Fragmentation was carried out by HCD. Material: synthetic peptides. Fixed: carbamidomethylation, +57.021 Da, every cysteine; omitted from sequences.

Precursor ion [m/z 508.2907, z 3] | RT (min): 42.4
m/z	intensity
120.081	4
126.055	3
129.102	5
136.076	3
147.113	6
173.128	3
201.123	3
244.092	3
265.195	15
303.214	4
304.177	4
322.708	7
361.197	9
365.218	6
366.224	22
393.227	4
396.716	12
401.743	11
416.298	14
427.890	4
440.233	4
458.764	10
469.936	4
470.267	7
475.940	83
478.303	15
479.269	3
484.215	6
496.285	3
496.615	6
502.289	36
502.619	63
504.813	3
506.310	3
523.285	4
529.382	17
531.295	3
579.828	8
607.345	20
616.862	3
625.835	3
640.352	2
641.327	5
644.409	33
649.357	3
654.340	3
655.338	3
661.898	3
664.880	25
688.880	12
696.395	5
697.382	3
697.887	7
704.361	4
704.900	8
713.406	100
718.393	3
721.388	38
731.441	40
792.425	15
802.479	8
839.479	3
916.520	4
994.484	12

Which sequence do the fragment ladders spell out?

The precursor, m/z 508.2907 with charge state 3+, has neutral mass 1521.850 Da.

y series | from C-terminus | start H2O + H+ (19.018):
y1 147.113: +128.095 = K
y2 303.214: +156.101 = R
y3 416.298: +113.084 = L/I
y4 529.382: +113.084 = L/I
y5 644.409: +115.027 = D
y6 731.441: +87.032 = S
y7 802.479: +71.038 = A
y8 916.520: +114.041 = N
The last y ion falls 606.34 short of MH+, which corresponds to a gap that this step does not resolve

b ions, from the N-terminus, starting at a proton (1.007):
b(n) 365.218: +364.211 = a gap that this step does not resolve
b(n) 478.303: +113.085 = L/I
b(n) 607.345: +129.042 = E
b(n) 721.388: +114.043 = N
b(n) 792.425: +71.037 = A
b(n) 994.484: +202.059 = a gap consistent with A + M, or D + S

That gives [364.211 Da]LENASDLLRK; these steps do not settle the rest. Any L could be I.

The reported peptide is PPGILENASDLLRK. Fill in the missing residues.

364.211 Da is PPGI, whose residues add up to 364.211.
The peptide's calculated mass is 1521.851 Da.

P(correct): 99%
Peak annotations:
  147.113 y1
  303.214 y2
  416.298 y3
  529.382 y4
  265.195 y4^2
  644.409 y5
  322.708 y5^2
  731.441 y6
  366.224 y6^2
  802.479 y7
  401.743 y7^2
  916.520 y8
  458.764 y8^2
  523.285 y9^2
  579.828 y10^2
  664.880 y12^2
  713.406 y13^2
  475.940 y13^3
  365.218 b4
  478.303 b5
  607.345 b6
  721.388 b7
  792.425 b8
  994.484 b10
  688.880 b13^2
  129.102 y1-H2O
  393.227 y7-NH3^2
  704.900 y13-NH3^2
  704.361 b7-NH3
  502.289 precursor-H2O^3
  502.619 precursor-NH3^3
  244.092 internal EN